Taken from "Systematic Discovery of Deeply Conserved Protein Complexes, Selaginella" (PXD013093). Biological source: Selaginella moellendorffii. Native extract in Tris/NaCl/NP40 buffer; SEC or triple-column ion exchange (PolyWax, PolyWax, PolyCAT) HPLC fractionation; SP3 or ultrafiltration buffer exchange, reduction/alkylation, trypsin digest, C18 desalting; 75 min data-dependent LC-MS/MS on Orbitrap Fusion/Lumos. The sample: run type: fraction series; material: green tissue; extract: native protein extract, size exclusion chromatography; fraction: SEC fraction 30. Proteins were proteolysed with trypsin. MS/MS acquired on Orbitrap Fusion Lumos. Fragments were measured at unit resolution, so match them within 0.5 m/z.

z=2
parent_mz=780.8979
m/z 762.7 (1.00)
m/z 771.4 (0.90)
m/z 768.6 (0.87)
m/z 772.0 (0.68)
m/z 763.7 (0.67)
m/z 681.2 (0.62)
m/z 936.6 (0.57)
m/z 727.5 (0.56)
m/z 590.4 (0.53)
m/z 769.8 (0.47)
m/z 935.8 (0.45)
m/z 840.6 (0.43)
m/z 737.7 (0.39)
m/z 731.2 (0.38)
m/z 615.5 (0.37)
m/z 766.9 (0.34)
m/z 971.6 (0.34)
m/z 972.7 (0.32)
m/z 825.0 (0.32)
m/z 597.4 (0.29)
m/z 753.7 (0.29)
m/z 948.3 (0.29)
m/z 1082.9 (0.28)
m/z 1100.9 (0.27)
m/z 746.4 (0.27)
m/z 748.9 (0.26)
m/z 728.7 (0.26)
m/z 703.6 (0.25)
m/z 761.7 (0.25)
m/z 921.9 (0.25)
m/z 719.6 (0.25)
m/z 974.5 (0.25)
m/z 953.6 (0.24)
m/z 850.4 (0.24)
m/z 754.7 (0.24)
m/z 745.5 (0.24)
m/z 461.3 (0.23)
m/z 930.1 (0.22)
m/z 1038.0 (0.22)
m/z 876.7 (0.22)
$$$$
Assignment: SLMFEILHESAQR (confidence 0.99)
Modifications: none | Chemical formula: C68H109N19O21S | Calculated mass: 1559.7766 Da | Mass error: +3.0 ppm | Cleavages seen: 8 of 12 | Order not fixed by the main ion series: E5-I6, S10-R13
Interpreted peaks:
- y4 or b4-H2O, 461.3
- y5, 590.4
- y10++, 615.5
- y11++, 681.2
- b6-H2O, 703.6
- y6, 727.5
- y12++, 737.7
- p-H2O++, 772.0
- y7, 840.6
- y8 or b8-H2O, 953.6
- b8, 971.6
- y9, 1082.9
- b9, 1100.9